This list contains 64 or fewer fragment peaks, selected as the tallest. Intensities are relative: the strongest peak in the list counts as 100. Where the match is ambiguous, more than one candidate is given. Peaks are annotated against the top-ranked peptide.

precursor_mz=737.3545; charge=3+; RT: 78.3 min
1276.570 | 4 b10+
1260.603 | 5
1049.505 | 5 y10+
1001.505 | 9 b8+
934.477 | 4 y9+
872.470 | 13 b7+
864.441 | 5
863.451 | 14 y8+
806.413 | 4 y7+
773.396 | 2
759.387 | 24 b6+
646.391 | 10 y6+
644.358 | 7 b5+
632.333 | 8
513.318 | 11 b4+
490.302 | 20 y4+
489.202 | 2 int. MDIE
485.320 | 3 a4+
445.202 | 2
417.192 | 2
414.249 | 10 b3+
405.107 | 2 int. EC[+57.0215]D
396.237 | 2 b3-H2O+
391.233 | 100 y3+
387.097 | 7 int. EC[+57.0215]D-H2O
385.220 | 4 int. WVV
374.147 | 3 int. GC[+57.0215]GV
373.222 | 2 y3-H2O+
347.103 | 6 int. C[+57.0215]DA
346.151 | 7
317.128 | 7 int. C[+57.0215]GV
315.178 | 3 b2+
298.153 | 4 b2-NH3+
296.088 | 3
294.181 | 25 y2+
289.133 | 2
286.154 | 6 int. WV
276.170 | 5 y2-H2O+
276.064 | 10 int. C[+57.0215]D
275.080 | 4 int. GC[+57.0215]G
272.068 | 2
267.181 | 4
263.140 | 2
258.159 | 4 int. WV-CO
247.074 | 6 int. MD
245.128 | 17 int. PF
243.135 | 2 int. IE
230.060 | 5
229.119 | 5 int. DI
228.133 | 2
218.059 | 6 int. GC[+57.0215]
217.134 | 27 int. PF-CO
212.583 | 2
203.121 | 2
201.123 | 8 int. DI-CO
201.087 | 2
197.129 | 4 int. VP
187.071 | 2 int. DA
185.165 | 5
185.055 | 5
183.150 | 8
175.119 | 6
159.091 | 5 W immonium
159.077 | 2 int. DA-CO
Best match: KWVVMDIEC[+57.0215]DAGC[+57.0215]GVVPFK
Confidence in the match: near certain
PTMs: carbamidomethylation on C9 and carbamidomethylation on C13; Elemental formula: C98H152N24O28S3; Monoisotopic mass: 2209.0370 Da; Matched intensity: 84%; Bonds covered: 15 of 18; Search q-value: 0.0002; Residues whose order the peaks leave open: K1-W2, G14-V15, F18-K19

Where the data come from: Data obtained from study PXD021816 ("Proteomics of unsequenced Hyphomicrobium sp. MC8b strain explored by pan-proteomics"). Sampled organism(s): Hyphomicrobium sp. MC8b. Recorded for this sample: strain: MC8b; material: cells; medium: mineral minimal medium; time: exponential phase; genome: PRJEB40967. The protease here was trypsin. Source instrument: Q Exactive HF.